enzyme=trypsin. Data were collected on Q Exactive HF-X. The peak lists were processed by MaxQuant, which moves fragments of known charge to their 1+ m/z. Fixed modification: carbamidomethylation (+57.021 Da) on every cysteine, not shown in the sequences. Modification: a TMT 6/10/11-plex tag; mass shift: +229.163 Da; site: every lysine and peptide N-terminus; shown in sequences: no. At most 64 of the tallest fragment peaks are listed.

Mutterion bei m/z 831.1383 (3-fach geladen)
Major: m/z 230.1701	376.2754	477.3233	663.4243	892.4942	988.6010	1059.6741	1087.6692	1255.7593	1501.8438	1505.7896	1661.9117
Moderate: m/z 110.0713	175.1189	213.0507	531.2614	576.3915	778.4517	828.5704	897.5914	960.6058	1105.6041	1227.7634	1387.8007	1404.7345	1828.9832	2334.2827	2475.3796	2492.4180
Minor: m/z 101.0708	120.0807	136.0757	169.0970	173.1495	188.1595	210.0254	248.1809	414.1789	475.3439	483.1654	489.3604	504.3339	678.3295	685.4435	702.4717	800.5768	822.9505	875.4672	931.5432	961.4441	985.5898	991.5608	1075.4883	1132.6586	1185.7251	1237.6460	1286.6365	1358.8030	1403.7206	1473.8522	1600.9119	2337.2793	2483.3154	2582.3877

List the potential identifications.
AGKLCVPAMNVNDSVTK
Estimated confidence: 99%

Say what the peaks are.
230.1701 tag ion, 376.2754 y1, 414.1789 int PAMN, 477.3233 y2, 576.3915 y3, 663.4243 y4, 778.4517 y5, 800.5768 a4, 828.5704 b4, 875.4672 y6-NH3, 892.4942 y6, 960.6058 a5, 988.6010 b5, 991.5608 y7, 1059.6741 a6, 1087.6692 b6, 1105.6041 y8, 1227.7634 a8, 1255.7593 b8, 1404.7345 y11, 1828.9832 b13

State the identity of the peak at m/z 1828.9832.
The peak at m/z 1828.9832 is the ion b13, which here means the first 13 residues (AGKLCVPAMNVND), charge 1+.